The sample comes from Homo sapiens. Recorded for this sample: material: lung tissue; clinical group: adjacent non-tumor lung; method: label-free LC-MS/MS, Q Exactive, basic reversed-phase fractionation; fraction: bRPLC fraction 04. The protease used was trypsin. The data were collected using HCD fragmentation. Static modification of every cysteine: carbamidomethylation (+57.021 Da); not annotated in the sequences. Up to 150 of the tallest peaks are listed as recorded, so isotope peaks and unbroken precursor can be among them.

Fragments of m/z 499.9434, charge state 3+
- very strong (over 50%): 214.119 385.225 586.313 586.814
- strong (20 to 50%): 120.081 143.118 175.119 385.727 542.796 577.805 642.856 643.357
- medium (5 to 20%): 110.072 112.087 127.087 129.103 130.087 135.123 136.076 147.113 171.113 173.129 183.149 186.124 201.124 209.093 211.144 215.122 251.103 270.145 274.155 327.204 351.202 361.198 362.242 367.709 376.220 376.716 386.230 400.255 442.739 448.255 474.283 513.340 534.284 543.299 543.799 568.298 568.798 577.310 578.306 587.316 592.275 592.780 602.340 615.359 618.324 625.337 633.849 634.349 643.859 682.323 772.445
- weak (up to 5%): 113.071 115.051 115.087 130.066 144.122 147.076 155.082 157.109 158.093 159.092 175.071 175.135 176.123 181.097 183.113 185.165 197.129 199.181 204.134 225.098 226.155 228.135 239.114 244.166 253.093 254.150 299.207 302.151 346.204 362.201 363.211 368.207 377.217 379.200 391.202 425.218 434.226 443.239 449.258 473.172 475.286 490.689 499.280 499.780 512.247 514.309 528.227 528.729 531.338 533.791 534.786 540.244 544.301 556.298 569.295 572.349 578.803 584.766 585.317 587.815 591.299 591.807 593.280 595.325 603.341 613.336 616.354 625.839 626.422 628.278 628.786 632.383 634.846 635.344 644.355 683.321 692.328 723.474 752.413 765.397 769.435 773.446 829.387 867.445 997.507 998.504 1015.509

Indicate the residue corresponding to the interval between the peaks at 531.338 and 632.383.
Spacing 101.045 -> threonine (T), residue mass 101.048.

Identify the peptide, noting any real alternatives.
(+43.01)-GLLSSLDHTSIRR
Match confidence: very high

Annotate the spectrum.
* 385.225 = y6++
* 586.313 = y10++
* 214.119 = b2
* 586.814 = y10++ 13C
* 175.119 = y1
* 642.856 = y11++
* 385.727 = y6++ 13C
* 643.357 = y11++ 13C
* 542.796 = y9++
* 577.805 = y10-NH3++
* 376.220 = y6-H2O++
* 577.310 = y10-H2O++
* 587.316 = y10++ 13C2
* 186.124 = a2
* 110.072 = imm(H)
* 578.306 = y10-NH3++ 13C
* 543.299 = y9++ 13C
* 634.349 = y11-H2O++ 13C
* 633.849 = y11-H2O++
* 376.716 = y6-NH3++
* 201.124 = int LS
* 643.859 = y11++ 13C2
* 173.129 = int LS-CO
* 386.230 = y6++ 13C2
* 615.359 = y5-NH3
* 534.284 = y9-NH3++
* 442.739 = y7++
* 112.087 = imm(R-NH3)
* 327.204 = b3
* 215.122 = b2 13C
* 543.799 = y9++ 13C2
* 578.803 = y10-NH3++ 13C2
* 752.413 = y6-NH3
* 632.383 = y5
* 514.309 = y4-NH3
* 183.113 = int LS-H2O
* 299.207 = a3
* 443.239 = y7++ 13C
* 644.355 = y11++ 13C3
* 587.815 = y10++ 13C3
* 157.109 = y1-H2O
* 377.217 = y6-NH3++ 13C
* 175.071 = int SS
* 534.786 = y9-NH3++ 13C
* 634.846 = y11-H2O++ 13C2
* 239.114 = int HT
* 434.226 = y7-NH3++
* 176.123 = y1 13C
* 544.301 = y9++ 13C3
* 867.445 = y7-NH3
* 531.338 = y4
* 635.344 = y11-H2O++ 13C3
* 225.098 = int DH-CO
* 147.076 = int SS-CO
* 253.093 = int DH
* 533.791 = y9-H2O++
* 158.093 = y1-NH3

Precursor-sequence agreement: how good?
m/z (calc) = 499.9426; error = +1.6 ppm.

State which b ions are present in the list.
b2 and b3.

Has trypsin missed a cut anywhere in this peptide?
Yes; the enzyme missed 1, after R12.

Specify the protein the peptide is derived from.
Cytochrome c1, heme protein, mitochondrial (CYC1, P08574), residues 100 to 112.